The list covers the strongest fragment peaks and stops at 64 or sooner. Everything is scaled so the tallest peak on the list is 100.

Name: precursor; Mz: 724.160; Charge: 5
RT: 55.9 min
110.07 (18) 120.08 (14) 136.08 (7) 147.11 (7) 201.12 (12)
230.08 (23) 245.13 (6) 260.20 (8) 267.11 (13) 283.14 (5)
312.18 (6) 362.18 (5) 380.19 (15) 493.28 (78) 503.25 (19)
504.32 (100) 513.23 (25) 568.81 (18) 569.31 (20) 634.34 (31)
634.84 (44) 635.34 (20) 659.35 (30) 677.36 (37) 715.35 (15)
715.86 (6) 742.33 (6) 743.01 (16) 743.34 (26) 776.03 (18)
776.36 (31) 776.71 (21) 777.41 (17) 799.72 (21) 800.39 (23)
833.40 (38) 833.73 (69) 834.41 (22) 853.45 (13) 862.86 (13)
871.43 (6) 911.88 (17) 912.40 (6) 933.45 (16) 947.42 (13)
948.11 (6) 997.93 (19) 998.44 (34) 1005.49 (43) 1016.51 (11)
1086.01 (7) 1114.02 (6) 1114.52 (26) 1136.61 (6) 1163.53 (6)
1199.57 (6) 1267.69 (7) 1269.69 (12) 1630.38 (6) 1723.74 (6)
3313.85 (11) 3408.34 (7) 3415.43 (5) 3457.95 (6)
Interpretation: HELLPSVNDITAVGPAHFYATNDHYFSDPFLK isolated at M+1
Chance of being right: 85%
Modifications: none; Elemental formula: C168H239N41O49; Calculated mass: 3614.7470 Da; Backbone bonds with an ion: 14 of 31; Source protein: Serum paraoxonase/arylesterase 2 (PON2, Q15165); Location: 160-191; Precursor neutral mass: 3615.764 Da (M+1 peak); Order not shown by the fragments: H1-E2, P5-S6, V7-D9, G14-H24, F26-D28, P29-F30
Interpreted peaks: imm H (110.07), imm F (120.08), imm Y (136.08), y1 (147.11), internal ND (230.08), internal PF (245.13), y2 (260.20), b2 (267.11), b3-H2O (362.18), b3 (380.19), b4 (493.28), b9(2+) (503.25), y4 (504.32), internal PSVND (513.23), b6-H2O (659.35), b6 (677.36), y19(3+) (743.01), y19(3+) isotope (743.34), y20(3+) (776.03), y21(3+) (799.72), y22(3+) (833.40), y22(3+) isotope (833.73), y7 (853.45), b9 (1005.49), y8 (1016.51), y19(2+) (1114.02), y19(2+) isotope (1114.52)

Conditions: The sample was sourced from Homo sapiens. Proteolysis was carried out with trypsin. How were the ions fragmented? By HCD.